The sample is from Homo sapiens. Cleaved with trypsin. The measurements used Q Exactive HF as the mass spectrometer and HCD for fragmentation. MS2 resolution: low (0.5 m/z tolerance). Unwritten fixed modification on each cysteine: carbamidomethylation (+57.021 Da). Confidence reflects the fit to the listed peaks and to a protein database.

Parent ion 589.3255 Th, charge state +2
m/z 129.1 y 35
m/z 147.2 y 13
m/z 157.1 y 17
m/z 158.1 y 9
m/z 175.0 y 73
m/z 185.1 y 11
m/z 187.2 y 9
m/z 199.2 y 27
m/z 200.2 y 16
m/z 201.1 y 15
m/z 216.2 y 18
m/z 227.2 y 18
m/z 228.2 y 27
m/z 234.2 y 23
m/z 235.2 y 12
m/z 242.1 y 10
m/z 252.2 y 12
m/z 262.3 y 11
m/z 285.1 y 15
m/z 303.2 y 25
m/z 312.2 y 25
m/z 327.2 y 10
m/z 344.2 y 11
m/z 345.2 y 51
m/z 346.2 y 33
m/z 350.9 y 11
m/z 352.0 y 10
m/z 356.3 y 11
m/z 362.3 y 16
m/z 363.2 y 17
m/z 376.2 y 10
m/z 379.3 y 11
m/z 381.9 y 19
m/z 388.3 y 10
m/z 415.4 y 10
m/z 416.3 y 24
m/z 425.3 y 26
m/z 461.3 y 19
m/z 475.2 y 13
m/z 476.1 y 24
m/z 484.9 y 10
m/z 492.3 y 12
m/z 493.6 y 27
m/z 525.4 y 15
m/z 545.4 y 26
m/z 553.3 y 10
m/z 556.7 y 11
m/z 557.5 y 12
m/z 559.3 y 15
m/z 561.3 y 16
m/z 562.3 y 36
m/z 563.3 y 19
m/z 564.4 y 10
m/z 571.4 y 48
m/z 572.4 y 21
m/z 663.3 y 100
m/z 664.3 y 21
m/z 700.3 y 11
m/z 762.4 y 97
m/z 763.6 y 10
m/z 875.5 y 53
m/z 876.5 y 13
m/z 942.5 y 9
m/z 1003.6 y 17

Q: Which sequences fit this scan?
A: SSQLVTHLHR, probability 0.99

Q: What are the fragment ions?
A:
m/z 663.3: y5+
m/z 762.4: y6+
m/z 175.0: b2+ or y1+
m/z 875.5: y7+
m/z 562.3: y4+
m/z 425.3: y3+
m/z 303.2: b3+
m/z 312.2: y2+
m/z 416.3: b4+
m/z 664.3: y5+ M+1
m/z 381.9: y6++
m/z 1003.6: y8+
m/z 157.1: b2-H2O+ or y1-H2O+
m/z 285.1: b3-H2O+
m/z 147.2: a2+
m/z 876.5: y7+ M+1
m/z 388.3: a4+

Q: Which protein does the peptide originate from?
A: Class E basic helix-loop-helix protein 40 (BHLHE40, O14503), residues 168 to 177.

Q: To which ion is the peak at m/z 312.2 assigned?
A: The identity of the m/z 312.2 peak is y2+: the last 2 residues (HR), charge 1+.

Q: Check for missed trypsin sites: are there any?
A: There are none.